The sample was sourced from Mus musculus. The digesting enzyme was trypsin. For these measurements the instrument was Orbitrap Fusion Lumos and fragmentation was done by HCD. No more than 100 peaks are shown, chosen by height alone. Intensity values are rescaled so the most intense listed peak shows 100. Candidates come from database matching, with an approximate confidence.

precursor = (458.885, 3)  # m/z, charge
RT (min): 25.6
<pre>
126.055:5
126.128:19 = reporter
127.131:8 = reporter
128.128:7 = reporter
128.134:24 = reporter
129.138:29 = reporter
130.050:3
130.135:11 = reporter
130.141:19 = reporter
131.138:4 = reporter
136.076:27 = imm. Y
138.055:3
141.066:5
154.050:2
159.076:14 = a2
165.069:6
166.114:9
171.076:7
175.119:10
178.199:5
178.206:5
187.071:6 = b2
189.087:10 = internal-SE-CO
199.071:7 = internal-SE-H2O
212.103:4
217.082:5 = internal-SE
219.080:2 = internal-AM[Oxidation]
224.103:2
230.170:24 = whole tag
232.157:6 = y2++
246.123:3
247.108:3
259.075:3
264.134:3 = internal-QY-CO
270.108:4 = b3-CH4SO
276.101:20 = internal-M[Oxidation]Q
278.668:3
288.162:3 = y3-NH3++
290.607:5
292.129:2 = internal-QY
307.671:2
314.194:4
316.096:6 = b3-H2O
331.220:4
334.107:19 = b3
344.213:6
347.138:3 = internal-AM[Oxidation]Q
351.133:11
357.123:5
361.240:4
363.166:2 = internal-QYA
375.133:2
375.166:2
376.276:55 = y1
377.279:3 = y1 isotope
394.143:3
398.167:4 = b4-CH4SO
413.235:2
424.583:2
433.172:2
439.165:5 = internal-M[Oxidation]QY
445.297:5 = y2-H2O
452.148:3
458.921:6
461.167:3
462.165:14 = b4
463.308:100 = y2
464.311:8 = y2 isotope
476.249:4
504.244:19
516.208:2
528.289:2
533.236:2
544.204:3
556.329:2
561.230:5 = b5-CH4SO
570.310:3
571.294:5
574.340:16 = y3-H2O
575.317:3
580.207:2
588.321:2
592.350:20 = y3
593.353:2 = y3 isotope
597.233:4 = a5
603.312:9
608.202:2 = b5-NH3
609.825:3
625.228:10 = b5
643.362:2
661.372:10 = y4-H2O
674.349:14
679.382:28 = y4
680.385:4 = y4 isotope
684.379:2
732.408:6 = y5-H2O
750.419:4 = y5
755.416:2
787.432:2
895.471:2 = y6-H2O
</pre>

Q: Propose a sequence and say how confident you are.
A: DAM[Oxidation]QYASESK[TMT6plex] (firm, 99%)

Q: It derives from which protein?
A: Clathrin heavy chain 1 (Cltc, Q68FD5), residues 1536 to 1545 (not unique: other genes encoding it, 1).

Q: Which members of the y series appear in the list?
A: y1, y2, y3, y4 and y5.

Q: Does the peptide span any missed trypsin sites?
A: The peptide contains none.